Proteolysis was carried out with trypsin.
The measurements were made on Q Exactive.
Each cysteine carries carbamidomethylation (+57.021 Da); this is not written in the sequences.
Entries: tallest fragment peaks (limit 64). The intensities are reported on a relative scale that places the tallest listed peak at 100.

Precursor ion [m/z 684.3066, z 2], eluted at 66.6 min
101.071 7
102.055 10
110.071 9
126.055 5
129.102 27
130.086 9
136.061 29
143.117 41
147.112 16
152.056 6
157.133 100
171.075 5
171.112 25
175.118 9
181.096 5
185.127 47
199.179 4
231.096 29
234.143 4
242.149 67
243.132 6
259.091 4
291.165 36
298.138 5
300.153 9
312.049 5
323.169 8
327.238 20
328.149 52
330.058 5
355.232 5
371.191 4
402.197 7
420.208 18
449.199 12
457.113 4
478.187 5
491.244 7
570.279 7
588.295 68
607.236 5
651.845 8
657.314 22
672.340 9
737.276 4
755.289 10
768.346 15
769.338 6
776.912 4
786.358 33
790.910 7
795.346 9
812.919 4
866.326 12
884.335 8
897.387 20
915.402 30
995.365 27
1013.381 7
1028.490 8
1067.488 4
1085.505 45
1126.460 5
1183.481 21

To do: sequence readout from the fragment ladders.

The uncharged mass of the precursor at m/z 684.3066 (2+) is 1366.599 Da.

y ladder from the C-terminus, baseline water + proton = 19.018:
y1 147.112: +128.094 = K
y2 234.143: +87.031 = S
y3 291.165: +57.022 = G
y4 420.208: +129.043 = E
y5 491.244: +71.036 = A
y6 588.295: +97.051 = P
y7 755.289: +166.994 = S(+79.97)
y8 884.335: +129.046 = E
y9 1013.381: +129.046 = E
y10 1126.460: +113.079 = L/I
y11 1183.481: +57.021 = G
From the last y ion up to MH+: 184.12 = maybe A + L/I; order not shown

Reading from the N-terminal end, the b series starts at a proton (1.007):
b2 185.127: +184.120 = maybe A + L/I; order not shown
b3 242.149: +57.022 = G
b4 355.232: +113.083 = L/I

These steps get as far as <gap 184.120>GLEES(ph)PAEGSK, leaving the gaps open. L = Leu or Ile.

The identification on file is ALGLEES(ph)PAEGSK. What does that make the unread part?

Gap 184.120 -> AL (184.121)
The peptide's calculated mass is 1366.602 Da.

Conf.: 99%
Annotated peaks: 102.055: immonium E | 129.102: y1-H2O | 130.086: y1-NH3 | 143.117: int LG-CO | 147.112: y1 | 157.133: a2 | 171.112: int LG | 185.127: b2 | 231.096: int EE-CO | 234.143: y2 | 242.149: b3 | 243.132: int LE | 259.091: int EE | 291.165: y3 | 298.138: int PAE | 300.153: int GLE | 327.238: a4 | 355.232: b4 | 402.197: y4-H2O | 420.208: y4 | 491.244: y5 | 570.279: y6-H2O | 588.295: y6 | 657.314: y7-H3PO4 | 737.276: y7-H2O | 755.289: y7 | 786.358: y8-H3PO4 | 866.326: y8-H2O | 884.335: y8 | 915.402: y9-H3PO4 | 995.365: y9-H2O | 1013.381: y9 | 1028.490: y10-H3PO4 | 1085.505: y11-H3PO4 | 1126.460: y10 | 1183.481: y11